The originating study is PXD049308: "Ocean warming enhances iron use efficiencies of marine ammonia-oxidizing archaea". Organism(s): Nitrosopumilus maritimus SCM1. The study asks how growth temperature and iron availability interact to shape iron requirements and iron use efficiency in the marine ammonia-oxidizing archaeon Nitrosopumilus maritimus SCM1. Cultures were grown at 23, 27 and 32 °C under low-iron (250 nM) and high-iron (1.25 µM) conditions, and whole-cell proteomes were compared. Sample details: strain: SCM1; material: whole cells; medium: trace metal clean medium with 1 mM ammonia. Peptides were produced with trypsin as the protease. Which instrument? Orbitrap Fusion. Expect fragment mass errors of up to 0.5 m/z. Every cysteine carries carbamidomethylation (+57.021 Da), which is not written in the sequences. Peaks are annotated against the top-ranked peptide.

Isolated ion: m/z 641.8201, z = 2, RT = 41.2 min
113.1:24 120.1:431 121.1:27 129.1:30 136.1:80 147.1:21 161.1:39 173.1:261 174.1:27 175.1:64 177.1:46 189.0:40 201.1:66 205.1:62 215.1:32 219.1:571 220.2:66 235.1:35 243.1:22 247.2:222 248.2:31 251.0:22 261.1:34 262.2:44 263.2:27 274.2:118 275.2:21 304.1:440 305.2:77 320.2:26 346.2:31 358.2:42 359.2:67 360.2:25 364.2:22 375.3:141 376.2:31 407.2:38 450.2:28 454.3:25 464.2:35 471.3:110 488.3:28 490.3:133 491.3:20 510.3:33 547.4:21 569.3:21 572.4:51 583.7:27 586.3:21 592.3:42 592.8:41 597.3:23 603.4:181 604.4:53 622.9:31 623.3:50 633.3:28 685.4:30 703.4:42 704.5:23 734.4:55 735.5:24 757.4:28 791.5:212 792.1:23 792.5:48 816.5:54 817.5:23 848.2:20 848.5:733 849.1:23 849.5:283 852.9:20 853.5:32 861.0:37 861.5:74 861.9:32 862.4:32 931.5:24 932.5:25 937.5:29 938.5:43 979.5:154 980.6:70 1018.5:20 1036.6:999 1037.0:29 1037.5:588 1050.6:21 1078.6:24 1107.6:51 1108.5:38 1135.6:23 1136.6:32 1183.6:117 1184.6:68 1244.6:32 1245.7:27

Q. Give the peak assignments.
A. 175.1 = y1, 262.2 = y2, 375.3 = y3, 490.3 = y4, 603.4 = y5, 734.4 = y6, 791.5 = y7, 848.5 = y8, 979.5 = y9, 1036.6 = y10, 1183.6 = y11, 247.2 = b2, 304.1 = b3, 586.3 = y5-NH3, 1018.5 = y10-H2O, 219.1 = a2, 407.2 = a4, 464.2 = a5, 120.1 = immonium F, 376.2 = y3 isotope, 491.3 = y4 isotope, 604.4 = y5 isotope, 735.5 = y6 isotope, 980.6 = y9 isotope, 1184.6 = y11 isotope

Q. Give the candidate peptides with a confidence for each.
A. VFGMGGMLDLSR
Confidence in the match: very high

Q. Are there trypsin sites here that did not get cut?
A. Missed cleavages: none.

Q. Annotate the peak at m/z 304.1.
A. That peak, m/z 304.1, is b3: the first 3 residues (VFG), charge 1+.

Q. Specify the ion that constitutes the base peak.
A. m/z 1036.6 represents y10, namely the last 10 residues (GMGGMLDLSR), charge 1+.

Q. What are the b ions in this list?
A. b2 and b3.